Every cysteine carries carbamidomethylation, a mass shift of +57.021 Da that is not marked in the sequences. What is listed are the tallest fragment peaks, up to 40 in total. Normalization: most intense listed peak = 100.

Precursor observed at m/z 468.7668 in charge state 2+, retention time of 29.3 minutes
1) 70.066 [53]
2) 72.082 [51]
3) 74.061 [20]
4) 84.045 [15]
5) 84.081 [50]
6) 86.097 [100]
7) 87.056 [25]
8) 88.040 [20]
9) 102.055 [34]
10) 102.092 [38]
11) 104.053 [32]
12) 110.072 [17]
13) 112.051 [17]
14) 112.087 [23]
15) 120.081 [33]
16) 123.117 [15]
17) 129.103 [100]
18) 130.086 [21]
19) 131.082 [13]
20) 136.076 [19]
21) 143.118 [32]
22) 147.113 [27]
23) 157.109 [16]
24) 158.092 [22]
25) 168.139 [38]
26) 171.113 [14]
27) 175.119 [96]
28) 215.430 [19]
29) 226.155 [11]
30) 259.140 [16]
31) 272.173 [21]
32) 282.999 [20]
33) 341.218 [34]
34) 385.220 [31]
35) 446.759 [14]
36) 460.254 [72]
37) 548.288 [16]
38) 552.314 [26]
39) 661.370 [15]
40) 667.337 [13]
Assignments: Imm-T = 74.061, Imm-L/I = 86.097, Imm-D = 88.040, Imm-R-NH3 = 112.087, Imm-Y = 136.076, y1-H2O = 157.109, y1-NH3 = 158.092, y1 = 175.119, y2-NH3 = 259.140, b3 = 385.220, p-NH3++ = 460.254, b4 = 548.288, y4 = 552.314, b5 = 661.370, y5 = 667.337
Ranking:
- RLDYITR 0.99
Mods: none
Calculated monoisotopic mass: 935.5189 Da
Precursor error: +0.2 ppm
Share of listed intensity explained: 40%
Bond coverage: 5 of 6
Protein match: Eukaryotic translation initiation factor 3 subunit A (EIF3a, D7FZL6)
Organism: Ectocarpus siliculosus
Precursor neutral mass: 935.519 Da
Order not shown by the fragments: R1-L2

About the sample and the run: Sample species: Ectocarpus siliculosus. Conditions of this sample: strain: Ec32; material: histones from isolated nuclei; extract: acid-extracted histones, SDS-PAGE gel band, protease digest. The digest was prepared with trypsin. Recorded with HCD fragmentation (instrument: Q Exactive HF-X).